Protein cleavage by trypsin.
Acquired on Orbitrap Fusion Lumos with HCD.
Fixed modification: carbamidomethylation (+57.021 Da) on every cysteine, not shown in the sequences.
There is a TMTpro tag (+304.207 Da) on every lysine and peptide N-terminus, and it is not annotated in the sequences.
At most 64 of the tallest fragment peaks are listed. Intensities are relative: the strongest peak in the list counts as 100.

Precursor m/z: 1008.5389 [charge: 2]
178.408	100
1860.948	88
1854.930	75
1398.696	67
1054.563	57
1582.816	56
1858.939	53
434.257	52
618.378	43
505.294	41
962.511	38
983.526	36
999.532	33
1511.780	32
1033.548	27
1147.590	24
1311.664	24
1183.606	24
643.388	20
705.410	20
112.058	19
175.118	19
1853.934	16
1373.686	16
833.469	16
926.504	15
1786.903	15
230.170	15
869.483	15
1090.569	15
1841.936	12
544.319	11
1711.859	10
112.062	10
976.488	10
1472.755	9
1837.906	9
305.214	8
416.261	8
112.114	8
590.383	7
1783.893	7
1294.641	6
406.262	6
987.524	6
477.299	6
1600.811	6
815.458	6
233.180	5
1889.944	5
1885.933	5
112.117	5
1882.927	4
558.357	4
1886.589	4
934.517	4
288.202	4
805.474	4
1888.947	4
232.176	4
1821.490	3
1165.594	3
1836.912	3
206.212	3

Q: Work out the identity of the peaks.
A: y1 +R = 175.118; y2 +L = 288.202; y3 +Q = 416.261; y4 +Q = 544.319; y5 +V = 643.388; y7 +PE = 869.483; y8 +G = 926.504; y9 +G = 983.526; y10 +A = 1054.563; y11 +E = 1183.606; y12 +Q = 1311.664; y13 +S = 1398.696; y14 +L = 1511.780; y15 +A = 1582.816; b1 +E = 434.257; b2 +A = 505.294; b3 +L = 618.378; b4 +S = 705.410; b5 +Q = 833.469; b6 +E = 962.511; b7 +A = 1033.548; b8 +G = 1090.569; b9 +G = 1147.590; b11 +PE = 1373.686; b12 +V = 1472.755; b13 +Q = 1600.811; y11-H2O = 1165.594; y12-NH3 = 1294.641; b5-H2O = 815.458; b14-NH3 = 1711.859; a1 = 406.262; a2 = 477.299; a3 = 590.383; a5 = 805.474; a6 = 934.517; prec-H2O++ = 999.532; tag ion = 305.214

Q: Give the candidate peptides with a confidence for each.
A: EALSQEAGGPEVQQLR (confidence 0.99)